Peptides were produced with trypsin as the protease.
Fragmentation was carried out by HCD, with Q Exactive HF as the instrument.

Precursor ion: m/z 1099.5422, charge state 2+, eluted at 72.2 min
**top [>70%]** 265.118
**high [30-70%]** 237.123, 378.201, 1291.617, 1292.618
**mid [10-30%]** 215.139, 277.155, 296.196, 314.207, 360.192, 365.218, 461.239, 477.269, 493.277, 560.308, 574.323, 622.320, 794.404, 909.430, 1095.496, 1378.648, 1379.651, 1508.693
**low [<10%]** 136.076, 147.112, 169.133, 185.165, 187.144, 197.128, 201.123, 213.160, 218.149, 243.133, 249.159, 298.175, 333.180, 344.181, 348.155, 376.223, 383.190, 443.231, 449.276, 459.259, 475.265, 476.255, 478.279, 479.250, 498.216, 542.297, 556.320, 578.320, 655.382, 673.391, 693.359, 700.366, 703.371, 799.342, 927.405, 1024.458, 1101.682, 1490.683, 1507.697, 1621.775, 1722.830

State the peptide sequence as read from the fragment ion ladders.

The precursor is at m/z 1099.5422, its charge is 2+, and its neutral mass is 2197.070 Da.

From the C-terminus, the y series, with water plus one proton (19.018) as its origin:
y1 147.112: +128.094 = K
y2 218.149: +71.037 = A
y3 365.218: +147.069 = F
y4 493.277: +128.059 = Q
y5 622.320: +129.043 = E
y6 693.359: +71.039 = A
y7 794.404: +101.045 = T
y8 909.430: +115.026 = D
y9 1024.458: +115.028 = D
y10 1095.496: +71.038 = A
y12 1291.617: +196.121 = maybe P + V; order not shown
y13 1378.648: +87.031 = S
y14 1507.697: +129.049 = E
Gap from the last y ion to MH+: 690.38 = a gap, left open

The b ions, taken from the N-terminus, build up from a proton (1.007):
b2 265.118: +264.111 = maybe T + Y; order not shown
b3 378.201: +113.083 = L/I
b4 477.269: +99.068 = V
b5 578.320: +101.051 = T

Joining the ladders at b 578.320 and y 1507.697: 113.07 = L/I

Reading, N- to C-terminus: [264.111 Da]LVTLES[196.121 Da]ADDTAEQFAK (unresolved stretches are given as masses). Leu and Ile weigh the same, so both are written L.

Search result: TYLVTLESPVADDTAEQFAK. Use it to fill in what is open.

264.111 Da is TY, whose residues add up to 264.111.
196.121 Da is PV, whose residues add up to 196.121.
The peptide's calculated mass is 2197.079 Da.

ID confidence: 99%
What each peak is:
  136.076 imm. Y
  147.112 y(1)
  169.133 internal-PV-CO
  185.165 internal-LV-CO
  187.144 internal-TL-CO
  197.128 internal-PV
  201.123 y(2)-NH3
  213.160 internal-LV
  215.139 internal-TL
  218.149 y(2)
  237.123 a(2)
  243.133 internal-LE
  249.159 internal-YL-CO
  265.118 b(2)
  277.155 internal-YL
  296.196 internal-LVT-H2O
  314.207 internal-LVT
  344.181 internal-TLE
  360.192 b(3)-H2O
  365.218 y(3)
  376.223 internal-YLV
  378.201 b(3)
  383.190 internal-PVAD
  449.276 a(4)
  459.259 b(4)-H2O
  475.265 y(4)-H2O
  476.255 y(4)-NH3
  477.269 b(4)
  493.277 y(4)
  498.216 internal-PVADD
  560.308 b(5)-H2O
  578.320 b(5)
  622.320 y(5)
  673.391 b(6)-H2O
  693.359 y(6)
  794.404 y(7)
  909.430 y(8)
  1024.458 y(9)
  1095.496 y(10)
  1291.617 y(12)
  1292.618 y(12) 13C
  1378.648 y(13)
  1379.651 y(13) 13C
  1507.697 y(14)
  1508.693 y(14) 13C